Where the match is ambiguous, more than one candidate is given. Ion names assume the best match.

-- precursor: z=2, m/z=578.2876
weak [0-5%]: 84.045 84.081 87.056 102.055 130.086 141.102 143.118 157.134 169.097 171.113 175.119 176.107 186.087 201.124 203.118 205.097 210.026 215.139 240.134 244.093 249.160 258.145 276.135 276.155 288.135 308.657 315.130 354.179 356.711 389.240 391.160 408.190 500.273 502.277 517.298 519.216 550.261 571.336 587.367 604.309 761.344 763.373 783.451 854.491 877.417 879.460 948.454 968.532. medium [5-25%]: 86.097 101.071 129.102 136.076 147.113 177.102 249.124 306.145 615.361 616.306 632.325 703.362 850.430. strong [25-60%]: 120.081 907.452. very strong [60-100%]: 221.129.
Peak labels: 221.129 -> a2 | 907.452 -> y8 | 120.081 -> imm. F | 86.097 -> imm. L/I | 249.124 -> b2 | 703.362 -> y6 | 306.145 -> b3 | 101.071 -> imm. Q | 177.102 -> int(FG-CO) | 850.430 -> y7 | 147.113 -> y1 | 632.325 -> y5 | 129.102 -> y1-H2O | 517.298 -> y4 | 205.097 -> int(FG) | 276.155 -> y2 | 389.240 -> y3 | 315.130 -> int(ADQ) | 84.045 -> imm. E-H2O | 258.145 -> y2-H2O | 130.086 -> y1-NH3 | 244.093 -> int(DQ) | 500.273 -> y4-NH3 | 102.055 -> imm. E | 391.160 -> int(GFAD) | 288.135 -> b3-H2O | 84.081 -> imm. K-NH3 | 276.135 -> int(GFA)
Peptide: TFGFADQIEK
Posterior probability: 99%
Runners-up: none
PTMs: none; Precursor mass error: -0.1 ppm; Backbone bonds with an ion: 8 of 9; Measured neutral mass: 1154.561 Da; Order not shown by the fragments: T1-F2
Another precursor seems to contribute: RFPTLPAANFPNTER, charge 3, m/z 577.64; its peaks: 175.119 -> y1 | 502.277 -> b4 | 615.361 -> b5 | 616.306 -> y5 | 763.373 -> y6 | 783.451 -> b7 | 854.491 -> b8 | 877.417 -> y7 | 948.454 -> y8 | 968.532 -> b9

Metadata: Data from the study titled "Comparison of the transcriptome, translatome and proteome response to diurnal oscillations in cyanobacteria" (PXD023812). Sample origin: Synechocystis sp. PCC 6803 substr. GT-I. Sample conditions: strain: PCC 6803 substrain GT-I; material: cells; medium: BG-11; setting: turbidostat photobioreactor, artificial day-night light regime, 7% CO2. Proteolysis was carried out with trypsin. Setup: Q Exactive HF, HCD.